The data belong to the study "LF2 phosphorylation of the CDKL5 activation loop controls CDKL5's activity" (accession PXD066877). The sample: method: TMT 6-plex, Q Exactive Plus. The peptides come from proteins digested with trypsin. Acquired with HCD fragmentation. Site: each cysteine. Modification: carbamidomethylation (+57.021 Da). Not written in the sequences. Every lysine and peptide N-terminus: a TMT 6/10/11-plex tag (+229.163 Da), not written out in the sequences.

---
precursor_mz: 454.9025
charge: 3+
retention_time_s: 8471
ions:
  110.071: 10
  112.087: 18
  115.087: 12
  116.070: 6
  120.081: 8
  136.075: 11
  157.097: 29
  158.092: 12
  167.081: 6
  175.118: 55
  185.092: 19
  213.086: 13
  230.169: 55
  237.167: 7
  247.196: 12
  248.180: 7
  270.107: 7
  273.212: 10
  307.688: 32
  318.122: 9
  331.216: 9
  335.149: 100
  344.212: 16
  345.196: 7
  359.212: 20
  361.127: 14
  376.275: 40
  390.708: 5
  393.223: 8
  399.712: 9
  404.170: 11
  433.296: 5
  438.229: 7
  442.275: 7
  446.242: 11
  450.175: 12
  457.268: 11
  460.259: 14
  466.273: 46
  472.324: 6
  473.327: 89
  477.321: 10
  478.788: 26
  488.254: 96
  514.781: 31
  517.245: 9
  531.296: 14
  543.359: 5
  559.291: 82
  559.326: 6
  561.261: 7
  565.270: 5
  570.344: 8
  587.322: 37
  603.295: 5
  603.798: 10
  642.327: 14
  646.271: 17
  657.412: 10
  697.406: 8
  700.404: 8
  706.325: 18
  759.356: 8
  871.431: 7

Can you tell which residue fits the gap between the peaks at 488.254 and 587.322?
The spacing of 99.068 matches valine (V), whose residue mass is 99.068.

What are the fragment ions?
112.087 -> imm(R-NH3); 158.092 -> y1-NH3+; 175.118 -> y1+; 230.169 -> intact tag; 318.122 -> y2-NH3+; 331.216 -> a1+; 335.149 -> y2+; 359.212 -> b1+; 438.229 -> y7++; 450.175 -> y3+; 457.268 -> b6++; 460.259 -> a2+; 488.254 -> b2+; 514.781 -> b7++; 559.326 -> a3+; 587.322 -> b3+; 646.271 -> y5-NH3+; 700.404 -> b4+; 759.356 -> y6-NH3+

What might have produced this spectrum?
EEVLGRN(deam)CR
Certainty: 90%

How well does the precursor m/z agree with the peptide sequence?
Theoretical m/z = 454.9048, thus error = -5.0 ppm.

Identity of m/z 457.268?
The annotation at m/z 457.268 is b6++, which stands for the first 6 residues (EEVLGR), charge 2+.